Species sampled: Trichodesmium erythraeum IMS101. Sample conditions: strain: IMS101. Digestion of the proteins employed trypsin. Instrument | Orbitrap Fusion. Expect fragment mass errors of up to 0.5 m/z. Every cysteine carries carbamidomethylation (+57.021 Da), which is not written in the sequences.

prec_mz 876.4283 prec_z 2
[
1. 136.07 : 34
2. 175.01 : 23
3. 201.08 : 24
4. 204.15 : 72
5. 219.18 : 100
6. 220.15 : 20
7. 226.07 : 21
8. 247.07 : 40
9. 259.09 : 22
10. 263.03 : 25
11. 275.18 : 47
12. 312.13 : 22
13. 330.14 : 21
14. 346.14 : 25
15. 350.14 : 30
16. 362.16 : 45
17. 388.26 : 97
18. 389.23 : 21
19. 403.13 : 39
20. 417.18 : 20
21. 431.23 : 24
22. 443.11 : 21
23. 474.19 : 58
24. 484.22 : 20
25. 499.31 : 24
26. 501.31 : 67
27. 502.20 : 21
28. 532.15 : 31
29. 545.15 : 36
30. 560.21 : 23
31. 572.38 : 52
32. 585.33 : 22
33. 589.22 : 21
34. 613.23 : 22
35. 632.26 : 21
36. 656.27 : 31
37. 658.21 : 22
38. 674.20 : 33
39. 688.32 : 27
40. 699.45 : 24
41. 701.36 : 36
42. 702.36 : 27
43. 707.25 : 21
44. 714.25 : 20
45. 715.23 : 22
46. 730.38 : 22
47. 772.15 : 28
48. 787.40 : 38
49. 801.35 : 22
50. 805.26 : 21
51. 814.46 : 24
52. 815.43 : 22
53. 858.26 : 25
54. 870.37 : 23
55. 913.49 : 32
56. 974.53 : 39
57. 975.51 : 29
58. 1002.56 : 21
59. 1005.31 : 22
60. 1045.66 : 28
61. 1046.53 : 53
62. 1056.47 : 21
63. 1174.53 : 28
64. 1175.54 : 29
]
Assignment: VFDSEEACLEAILAGK, 0.99
Modifications: only the fixed ones
Elemental formula: C76H122N18O27S
Share of listed intensity explained: 41%
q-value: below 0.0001
Source protein: Dihydroxy-acid dehydratase (ilvD, Q11AD1)
Location: 410-425
Neutral mass: 1750.842 Da
Annotated peaks:
204.15: y2
219.18: a2
247.07: b2
275.18: y3
362.16: b3
388.26: y4
389.23: y4 M+1
431.23: b4-H2O
501.31: y5
502.20: y5 M+1
560.21: b5-H2O
572.38: y6
701.36: y7
707.25: b6
814.46: y8
974.53: y9
975.51: y9 M+1
1045.66: y10
1174.53: y11